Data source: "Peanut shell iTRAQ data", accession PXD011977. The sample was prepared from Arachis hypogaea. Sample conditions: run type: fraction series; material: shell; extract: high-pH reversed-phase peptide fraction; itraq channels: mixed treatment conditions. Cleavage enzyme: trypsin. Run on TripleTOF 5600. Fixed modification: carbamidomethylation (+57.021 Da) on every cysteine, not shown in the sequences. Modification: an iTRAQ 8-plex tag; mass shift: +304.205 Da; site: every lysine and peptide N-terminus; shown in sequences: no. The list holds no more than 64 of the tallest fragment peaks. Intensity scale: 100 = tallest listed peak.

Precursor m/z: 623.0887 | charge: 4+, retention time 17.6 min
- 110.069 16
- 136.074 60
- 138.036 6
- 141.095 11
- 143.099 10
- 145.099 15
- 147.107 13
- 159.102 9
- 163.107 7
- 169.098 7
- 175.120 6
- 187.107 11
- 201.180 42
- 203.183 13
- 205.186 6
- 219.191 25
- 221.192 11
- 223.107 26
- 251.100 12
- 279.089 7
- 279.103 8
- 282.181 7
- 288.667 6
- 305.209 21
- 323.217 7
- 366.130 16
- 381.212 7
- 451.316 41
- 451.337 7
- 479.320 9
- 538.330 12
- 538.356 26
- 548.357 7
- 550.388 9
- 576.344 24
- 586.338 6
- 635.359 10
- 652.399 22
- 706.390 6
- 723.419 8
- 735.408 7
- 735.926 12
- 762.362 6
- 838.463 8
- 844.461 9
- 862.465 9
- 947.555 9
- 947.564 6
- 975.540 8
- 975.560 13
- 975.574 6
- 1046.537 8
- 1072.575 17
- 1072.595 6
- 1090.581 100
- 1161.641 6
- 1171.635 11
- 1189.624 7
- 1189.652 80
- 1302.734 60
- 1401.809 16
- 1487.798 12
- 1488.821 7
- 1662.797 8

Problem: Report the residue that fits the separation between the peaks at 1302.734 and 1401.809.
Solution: Spacing 99.075 -> valine (V), residue mass 99.068.

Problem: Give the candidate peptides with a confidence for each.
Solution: RN[+0.9840]GQTLN[+0.9840]VLVSYDANSK
Match probability: 0.95

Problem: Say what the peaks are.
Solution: b7 = 1090.581 | b8 = 1189.652 | b9 = 1302.734 | immonium Y = 136.074 | y1 = 451.316 | y2 = 538.356 | b2 = 576.344 | y3 = 652.399 | b7-H2O = 1072.575 | b10 = 1401.809 | internal-SYD = 366.130 | b6 = 975.560 | b11-H2O++ = 735.926 | internal-VS = 187.107 | b8-H2O = 1171.635 | y3-NH3 = 635.359 | b5-H2O = 844.461 | b5 = 862.465 | y5 = 838.463 | y4 = 723.419 | b4++ = 381.212 | internal-VS-H2O = 169.098 | a2 = 548.357 | b11 = 1488.821 | a6 = 947.564 | y4-NH3 = 706.390

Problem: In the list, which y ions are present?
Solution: y1, y2, y3, y4 and y5.

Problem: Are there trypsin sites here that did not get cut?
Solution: Uncut after R1; total 1.

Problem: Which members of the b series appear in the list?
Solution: b2, b4, b5, b6, b7, b8, b9, b10 and b11.

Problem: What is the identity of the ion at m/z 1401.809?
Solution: That peak, m/z 1401.809, is b10: the first 10 residues (RNGQTLNVLV), charge 1+.